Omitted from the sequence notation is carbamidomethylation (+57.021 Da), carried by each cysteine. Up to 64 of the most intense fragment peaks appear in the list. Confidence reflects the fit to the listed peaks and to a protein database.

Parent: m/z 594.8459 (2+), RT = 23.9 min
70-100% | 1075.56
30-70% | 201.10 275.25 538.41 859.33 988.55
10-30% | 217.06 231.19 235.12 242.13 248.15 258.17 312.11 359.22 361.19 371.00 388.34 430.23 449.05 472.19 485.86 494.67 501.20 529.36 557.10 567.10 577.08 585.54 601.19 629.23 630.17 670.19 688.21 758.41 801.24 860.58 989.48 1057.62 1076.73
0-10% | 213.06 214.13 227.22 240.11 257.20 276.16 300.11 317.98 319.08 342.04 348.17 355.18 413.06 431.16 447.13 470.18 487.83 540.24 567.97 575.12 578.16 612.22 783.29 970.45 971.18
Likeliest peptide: ISETEQLIKK
Confidence in the match: 99%
Alternatives: none found
PTMs: none | Monoisotopic mass: 1187.6762 Da | Intensity explained: 53% | Protein: Phosphoribosylaminoimidazole-succinocarboxamide synthase (purC, P12046) | Protein positions: 76-85 | Organism: Bacillus subtilis | Observed mass: 1187.677 Da | Order not shown by the fragments: none
Peak annotations:
mz,ion
275.25,y2
388.34,y3
501.20,y4
629.23,y5
758.41,y6
859.33,y7
430.23,y7++
988.55,y8
1075.56,y9
538.41,y9++
201.10,b2
688.21,b6
801.24,b7
257.20,y2-H2O
258.17,y2-NH3
612.22,y5-NH3
970.45,y8-H2O
312.11,b3-H2O
413.06,b4-H2O
670.19,b6-H2O
783.29,b7-H2O
989.48,y8 M+1
1076.73,y9 M+1

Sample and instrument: Source organism: Bacillus subtilis subsp. subtilis NCIB 3610 = ATCC 6051 = DSM 10. Sample conditions: strain: NCIB 3610; material: pellicle biofilm cells; time: 28 h. Enzyme used for proteolysis: trypsin. How were the ions fragmented? By HCD. The fragment scans are low resolution (about ±0.5 m/z).